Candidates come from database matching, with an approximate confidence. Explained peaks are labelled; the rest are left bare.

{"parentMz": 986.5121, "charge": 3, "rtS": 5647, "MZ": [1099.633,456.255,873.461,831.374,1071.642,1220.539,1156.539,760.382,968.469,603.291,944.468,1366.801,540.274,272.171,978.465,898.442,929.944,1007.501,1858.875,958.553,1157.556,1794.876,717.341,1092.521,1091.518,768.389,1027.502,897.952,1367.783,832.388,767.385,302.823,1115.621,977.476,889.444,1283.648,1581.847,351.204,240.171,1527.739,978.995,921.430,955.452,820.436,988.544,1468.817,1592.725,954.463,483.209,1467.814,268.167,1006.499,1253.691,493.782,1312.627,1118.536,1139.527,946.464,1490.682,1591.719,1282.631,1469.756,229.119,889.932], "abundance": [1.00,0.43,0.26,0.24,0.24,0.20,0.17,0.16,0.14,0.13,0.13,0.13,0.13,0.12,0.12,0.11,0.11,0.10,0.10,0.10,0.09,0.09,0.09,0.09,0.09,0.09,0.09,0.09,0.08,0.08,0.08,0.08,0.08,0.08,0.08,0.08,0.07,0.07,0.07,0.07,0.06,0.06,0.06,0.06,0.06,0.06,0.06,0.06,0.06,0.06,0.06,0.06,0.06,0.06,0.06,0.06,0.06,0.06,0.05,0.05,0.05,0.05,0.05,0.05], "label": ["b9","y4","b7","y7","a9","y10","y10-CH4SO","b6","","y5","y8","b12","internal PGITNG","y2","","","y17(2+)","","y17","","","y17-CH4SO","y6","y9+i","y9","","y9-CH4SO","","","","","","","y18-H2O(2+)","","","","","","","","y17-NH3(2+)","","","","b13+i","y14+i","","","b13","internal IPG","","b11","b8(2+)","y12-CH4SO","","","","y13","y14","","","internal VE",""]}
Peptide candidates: {"RVPFMELIIPGITNGVEM(+15.99)LNNM(+15.99)PSPR": "probable, 90%"}
Modified residues: oxidation on M18 and oxidation on M22
Molecular formula: C129H213N35O38S3
Calculated mass: 2956.4973 Da
Precursor mass error: +5.8 ppm
Bond coverage: 15 of 25
Protein match: Sulfotransferase 1 family member D1 (Sult1d1, Q3UZZ6)
Position in protein: 78-103
Precursor neutral mass: 2956.514 Da

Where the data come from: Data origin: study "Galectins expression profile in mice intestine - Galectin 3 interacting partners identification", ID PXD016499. The material is from Mus musculus. Digested with trypsin. The peptide ions were fragmented by HCD.